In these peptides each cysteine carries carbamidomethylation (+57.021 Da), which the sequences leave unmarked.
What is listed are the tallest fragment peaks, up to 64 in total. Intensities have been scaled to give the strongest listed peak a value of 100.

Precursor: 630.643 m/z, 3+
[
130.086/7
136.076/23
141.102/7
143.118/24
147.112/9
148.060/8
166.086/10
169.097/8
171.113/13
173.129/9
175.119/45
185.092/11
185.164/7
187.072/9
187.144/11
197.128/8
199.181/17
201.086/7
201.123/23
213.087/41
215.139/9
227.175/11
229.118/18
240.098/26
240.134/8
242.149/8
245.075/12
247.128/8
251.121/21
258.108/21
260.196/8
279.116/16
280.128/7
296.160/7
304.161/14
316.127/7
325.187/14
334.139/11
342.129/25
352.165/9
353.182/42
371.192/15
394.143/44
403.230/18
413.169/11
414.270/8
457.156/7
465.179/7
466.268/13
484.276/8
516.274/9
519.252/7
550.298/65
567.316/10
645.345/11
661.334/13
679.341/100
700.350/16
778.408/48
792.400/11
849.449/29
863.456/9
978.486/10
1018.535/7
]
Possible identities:
  EQLLTDPDEAVEFVER 99%
Modifications: none
Formula: C82H128N20O31
Calculated mass: 1888.9054 Da
Bonds covered: 12 of 15
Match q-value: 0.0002
Order not fixed by the main ion series: E1-Q2, T5-D6, P7-D8
Fragment matches:
internal AV-CO	143.118
internal AV	171.113
y1+	175.119
internal DP-CO	185.092
internal LT-CO	187.144
internal LT-H2O	197.128
internal LL-CO	199.181
internal EA	201.086
internal VE-CO	201.123
internal DP	213.087
internal LT	215.139
internal LL	227.175
internal VE	229.118
b2-H2O+	240.098
internal QL	242.149
internal DE	245.075
b2+	258.108
y2+	304.161
internal PDE	342.129
b3-H2O+	353.182
b3+	371.192
y3+	403.230
internal PDEA	413.169
internal DPDE	457.156
b4-H2O+	466.268
b4+	484.276
y4+	550.298
b5-H2O+	567.316
y5-H2O+	661.334
y5+	679.341
b6+	700.350
y6+	778.408
y7+	849.449
y8+	978.486

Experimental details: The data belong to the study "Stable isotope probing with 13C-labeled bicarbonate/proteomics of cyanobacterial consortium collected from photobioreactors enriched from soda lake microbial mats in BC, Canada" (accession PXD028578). Taxonomy: Phormidium sp. OSCR. Conditions of this sample: material: cell pellet; treatment: 13C-bicarbonate (2% 13C); setting: stirred photobioreactor, 16:8 h light:dark. Proteins were cut into peptides with trypsin. How were the spectra acquired? On Q Exactive, using HCD.